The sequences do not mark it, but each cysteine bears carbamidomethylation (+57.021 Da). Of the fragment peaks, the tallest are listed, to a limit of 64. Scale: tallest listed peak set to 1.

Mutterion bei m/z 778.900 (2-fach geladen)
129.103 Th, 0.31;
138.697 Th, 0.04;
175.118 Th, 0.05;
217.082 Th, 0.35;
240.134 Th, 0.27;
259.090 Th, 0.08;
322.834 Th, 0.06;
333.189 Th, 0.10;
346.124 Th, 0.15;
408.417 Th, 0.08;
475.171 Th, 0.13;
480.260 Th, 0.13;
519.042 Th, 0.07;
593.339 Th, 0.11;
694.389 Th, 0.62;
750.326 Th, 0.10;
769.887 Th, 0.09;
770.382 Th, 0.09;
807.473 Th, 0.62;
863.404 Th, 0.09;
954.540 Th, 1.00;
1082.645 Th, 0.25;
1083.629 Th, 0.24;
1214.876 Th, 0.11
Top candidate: TDEEKFITIFGTR (confidence 99%)
Intensity explained: 77%
Cleavages seen: 10 of 12
Protein: Annexin A5 (ANXA5, P08758)
Neutral mass: 1555.785 Da
What each peak is:
m/z 175.12: y1
m/z 333.19: y3
m/z 480.26: y4
m/z 593.34: y5
m/z 694.39: y6
m/z 807.47: y7
m/z 954.54: y8
m/z 1082.65: y9
m/z 217.08: b2
m/z 346.12: b3
m/z 475.17: b4
m/z 750.33: b6
m/z 863.40: b7
m/z 769.89: precursor-H2O++
m/z 770.38: precursor-NH3++
m/z 259.09: int(EE)

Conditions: The sample is from Homo sapiens. MS/MS fragmentation: HCD.